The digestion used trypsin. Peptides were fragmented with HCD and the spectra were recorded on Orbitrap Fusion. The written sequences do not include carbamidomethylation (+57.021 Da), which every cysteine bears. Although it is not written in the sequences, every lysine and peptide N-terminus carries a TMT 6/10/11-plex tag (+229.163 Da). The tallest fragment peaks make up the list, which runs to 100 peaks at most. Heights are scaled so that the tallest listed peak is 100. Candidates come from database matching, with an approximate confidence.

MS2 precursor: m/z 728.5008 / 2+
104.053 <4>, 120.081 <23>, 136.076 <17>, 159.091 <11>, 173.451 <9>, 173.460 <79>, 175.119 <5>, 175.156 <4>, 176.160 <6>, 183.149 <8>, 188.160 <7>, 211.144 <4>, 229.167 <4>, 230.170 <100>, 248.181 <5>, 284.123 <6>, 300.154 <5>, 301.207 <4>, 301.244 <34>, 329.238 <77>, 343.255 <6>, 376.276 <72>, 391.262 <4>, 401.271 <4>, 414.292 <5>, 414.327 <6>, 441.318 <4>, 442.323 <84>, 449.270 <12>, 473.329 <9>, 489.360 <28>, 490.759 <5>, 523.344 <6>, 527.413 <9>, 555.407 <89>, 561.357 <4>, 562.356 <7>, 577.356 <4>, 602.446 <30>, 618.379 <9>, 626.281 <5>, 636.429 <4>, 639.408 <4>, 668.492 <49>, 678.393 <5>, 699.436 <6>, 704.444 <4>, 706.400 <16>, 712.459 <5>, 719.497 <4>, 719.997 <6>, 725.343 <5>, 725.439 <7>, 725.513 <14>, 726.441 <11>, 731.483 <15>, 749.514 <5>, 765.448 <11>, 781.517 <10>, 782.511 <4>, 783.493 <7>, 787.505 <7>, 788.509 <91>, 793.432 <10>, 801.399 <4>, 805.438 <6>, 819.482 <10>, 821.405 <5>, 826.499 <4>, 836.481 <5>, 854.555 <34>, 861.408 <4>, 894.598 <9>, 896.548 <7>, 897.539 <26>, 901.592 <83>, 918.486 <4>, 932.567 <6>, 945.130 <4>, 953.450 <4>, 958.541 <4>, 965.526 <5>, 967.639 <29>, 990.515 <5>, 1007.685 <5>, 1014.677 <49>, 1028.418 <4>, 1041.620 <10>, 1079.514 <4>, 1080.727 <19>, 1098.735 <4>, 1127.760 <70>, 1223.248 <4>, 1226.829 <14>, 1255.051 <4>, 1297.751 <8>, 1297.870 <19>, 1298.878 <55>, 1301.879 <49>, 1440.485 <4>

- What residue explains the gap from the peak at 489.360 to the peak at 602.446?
  Subtraction gives 113.086, which matches the residue mass of leucine or isoleucine (L/I) (113.084).

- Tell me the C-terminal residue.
  Lysine (K).

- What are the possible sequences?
  VLIIGELLK [very strong]

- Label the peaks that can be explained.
  230.17 is tag ion; 300.15 is internal IGE; 301.24 is a(1); 329.24 is b(1); 376.28 is y(1); 414.33 is a(2); 442.32 is b(2); 489.36 is y(2); 527.41 is a(3); 555.41 is b(3); 602.45 is y(3); 668.49 is b(4); 719.50 is prec-H2O²⁺; 720.00 is prec-H2O²⁺ isotope; 725.51 is b(5); 731.48 is y(4); 788.51 is y(5); 854.56 is b(6); 901.59 is y(6); 967.64 is b(7); 1014.68 is y(7); 1080.73 is b(8); 1127.76 is y(8)

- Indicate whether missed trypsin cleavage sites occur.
  No, none.

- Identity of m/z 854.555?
  The peak at m/z 854.555 is b(6): the first 6 residues (VLIIGE), charge 1+.

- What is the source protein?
  T-complex protein 1 subunit zeta (CCT6A, P40227), residues 96 to 104 (shared; other genes: 1).